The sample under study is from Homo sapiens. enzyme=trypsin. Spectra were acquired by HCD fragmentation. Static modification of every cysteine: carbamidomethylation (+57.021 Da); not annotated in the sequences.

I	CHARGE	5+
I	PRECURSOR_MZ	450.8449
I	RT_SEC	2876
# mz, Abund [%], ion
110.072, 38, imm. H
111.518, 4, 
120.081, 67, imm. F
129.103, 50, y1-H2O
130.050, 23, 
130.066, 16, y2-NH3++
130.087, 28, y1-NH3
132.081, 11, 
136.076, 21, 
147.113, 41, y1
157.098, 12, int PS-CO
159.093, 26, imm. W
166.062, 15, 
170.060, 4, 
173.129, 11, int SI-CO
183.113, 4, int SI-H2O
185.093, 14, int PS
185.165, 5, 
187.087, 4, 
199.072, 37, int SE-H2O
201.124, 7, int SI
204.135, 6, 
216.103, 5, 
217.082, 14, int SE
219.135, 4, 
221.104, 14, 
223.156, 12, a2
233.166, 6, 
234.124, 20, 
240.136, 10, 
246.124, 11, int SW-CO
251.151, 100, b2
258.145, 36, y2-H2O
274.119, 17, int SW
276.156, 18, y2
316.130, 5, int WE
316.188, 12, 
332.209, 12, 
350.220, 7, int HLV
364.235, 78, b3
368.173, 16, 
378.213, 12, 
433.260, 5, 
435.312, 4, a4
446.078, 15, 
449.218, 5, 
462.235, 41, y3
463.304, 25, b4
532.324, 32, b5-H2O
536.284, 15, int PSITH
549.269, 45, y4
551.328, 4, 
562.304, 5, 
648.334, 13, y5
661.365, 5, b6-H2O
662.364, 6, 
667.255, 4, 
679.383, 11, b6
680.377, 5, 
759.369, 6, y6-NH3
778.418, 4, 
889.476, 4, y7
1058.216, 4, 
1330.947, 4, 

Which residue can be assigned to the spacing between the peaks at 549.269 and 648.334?
Taking the difference yields 99.065, in agreement with valine (V), residue mass 99.068.

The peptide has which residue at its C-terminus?
Residue: lysine (K).

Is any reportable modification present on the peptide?
No reportable modification.

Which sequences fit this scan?
IHLVSEPSITHFLQVSWEK
Match probability: 99%
Alternative assignments: none found

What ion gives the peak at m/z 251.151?
m/z 251.151: b2, the first 2 residues (IH), charge 1+.